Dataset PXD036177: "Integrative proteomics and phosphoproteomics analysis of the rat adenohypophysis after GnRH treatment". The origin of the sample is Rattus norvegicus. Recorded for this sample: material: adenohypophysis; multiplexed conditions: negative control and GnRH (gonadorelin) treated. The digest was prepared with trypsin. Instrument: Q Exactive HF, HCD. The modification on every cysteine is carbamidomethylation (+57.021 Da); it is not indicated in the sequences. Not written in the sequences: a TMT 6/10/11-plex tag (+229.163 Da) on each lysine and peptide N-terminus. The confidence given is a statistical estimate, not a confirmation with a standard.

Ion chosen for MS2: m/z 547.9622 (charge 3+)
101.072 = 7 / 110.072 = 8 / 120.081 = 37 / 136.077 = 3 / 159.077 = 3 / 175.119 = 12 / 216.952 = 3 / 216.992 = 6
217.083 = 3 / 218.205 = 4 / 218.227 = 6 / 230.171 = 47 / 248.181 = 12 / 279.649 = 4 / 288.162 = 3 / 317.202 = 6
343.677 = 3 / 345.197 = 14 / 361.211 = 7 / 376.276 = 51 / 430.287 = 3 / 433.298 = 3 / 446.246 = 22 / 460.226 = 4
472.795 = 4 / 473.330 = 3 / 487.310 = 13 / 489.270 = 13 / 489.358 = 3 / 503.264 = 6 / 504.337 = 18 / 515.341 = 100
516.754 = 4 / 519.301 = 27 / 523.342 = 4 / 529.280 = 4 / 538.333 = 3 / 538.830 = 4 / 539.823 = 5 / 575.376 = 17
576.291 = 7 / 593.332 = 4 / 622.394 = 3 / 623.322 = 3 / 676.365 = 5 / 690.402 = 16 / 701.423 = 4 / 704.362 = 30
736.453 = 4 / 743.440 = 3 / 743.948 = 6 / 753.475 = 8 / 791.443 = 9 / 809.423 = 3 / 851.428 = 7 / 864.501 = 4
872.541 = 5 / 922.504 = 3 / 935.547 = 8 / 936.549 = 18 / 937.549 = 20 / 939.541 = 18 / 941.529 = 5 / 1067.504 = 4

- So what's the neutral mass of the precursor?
  Applying (m/z − 1.00728) × 3 yields 1640.865 Da.

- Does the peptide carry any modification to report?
  No modifications to list.

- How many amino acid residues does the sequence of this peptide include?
  10 residues in total.

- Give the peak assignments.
  y1 376.28, y2 504.34, y3 575.38, y4 690.40, y5 791.44, b1 361.21, b2 489.27, b4 704.36, b5 851.43, b7 1067.50, y2-NH3 487.31, a4 676.37, imm. Q 101.07, imm. F 120.08, whole tag 230.17

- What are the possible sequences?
  MQSQFTDAQK, near certain, 99%

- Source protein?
  Desmoplakin (Dsp, F1LMV6), residues 615 to 624.

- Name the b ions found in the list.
  b1, b2, b4, b5 and b7.

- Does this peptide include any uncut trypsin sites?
  None.

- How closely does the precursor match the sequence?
  Theoretical m/z = 547.9605, thus error = +3.0 ppm.